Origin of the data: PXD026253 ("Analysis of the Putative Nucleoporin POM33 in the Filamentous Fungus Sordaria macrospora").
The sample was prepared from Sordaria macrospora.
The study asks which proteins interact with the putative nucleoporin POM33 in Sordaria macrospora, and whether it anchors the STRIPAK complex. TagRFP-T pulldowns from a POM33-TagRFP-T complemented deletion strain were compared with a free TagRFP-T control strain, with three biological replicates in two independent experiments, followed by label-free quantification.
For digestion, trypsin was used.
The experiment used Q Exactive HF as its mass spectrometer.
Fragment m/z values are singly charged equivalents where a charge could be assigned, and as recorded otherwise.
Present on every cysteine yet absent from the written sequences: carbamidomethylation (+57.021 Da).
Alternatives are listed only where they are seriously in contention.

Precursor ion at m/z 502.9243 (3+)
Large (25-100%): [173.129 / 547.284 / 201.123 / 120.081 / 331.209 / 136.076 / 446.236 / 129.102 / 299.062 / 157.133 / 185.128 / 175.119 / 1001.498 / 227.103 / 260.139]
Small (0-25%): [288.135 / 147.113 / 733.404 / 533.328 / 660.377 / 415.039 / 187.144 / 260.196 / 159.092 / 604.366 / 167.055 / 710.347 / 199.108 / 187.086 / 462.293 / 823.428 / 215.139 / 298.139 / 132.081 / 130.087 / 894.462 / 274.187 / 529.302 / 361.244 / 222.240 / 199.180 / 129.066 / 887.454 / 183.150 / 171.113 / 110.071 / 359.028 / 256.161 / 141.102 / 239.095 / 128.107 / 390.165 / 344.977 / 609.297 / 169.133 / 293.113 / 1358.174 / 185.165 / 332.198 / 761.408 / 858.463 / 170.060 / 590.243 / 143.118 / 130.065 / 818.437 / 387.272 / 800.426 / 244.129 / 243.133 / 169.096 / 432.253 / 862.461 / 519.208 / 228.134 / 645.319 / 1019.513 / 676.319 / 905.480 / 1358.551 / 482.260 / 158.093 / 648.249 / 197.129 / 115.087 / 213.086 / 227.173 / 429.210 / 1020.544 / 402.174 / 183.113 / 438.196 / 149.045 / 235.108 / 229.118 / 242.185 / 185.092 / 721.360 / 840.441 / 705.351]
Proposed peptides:
1. ALAPEYEEAATTLK [90%]
Elemental formula: C67H107N15O24 | Mass error: -6.8 ppm | Bond coverage: 11 of 13 | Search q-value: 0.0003 | Species: Sordaria macrospora | Neutral mass: 1505.751 Da | Residues whose order the peaks leave open: A1-L2, P4-E5
Fragment assignments: {"y1-H2O": 129.102, "y1-NH3": 130.087, "immonium Y": 136.076, "y1": 147.113, "a2": 157.133, "b2": 185.128, "y2-H2O": 242.185, "b3": 256.161, "y2": 260.196, "y3": 361.244, "y4": 462.293, "b5": 482.260, "y5": 533.328, "y6": 604.366, "b6": 645.319, "y7": 733.404, "y8": 862.461}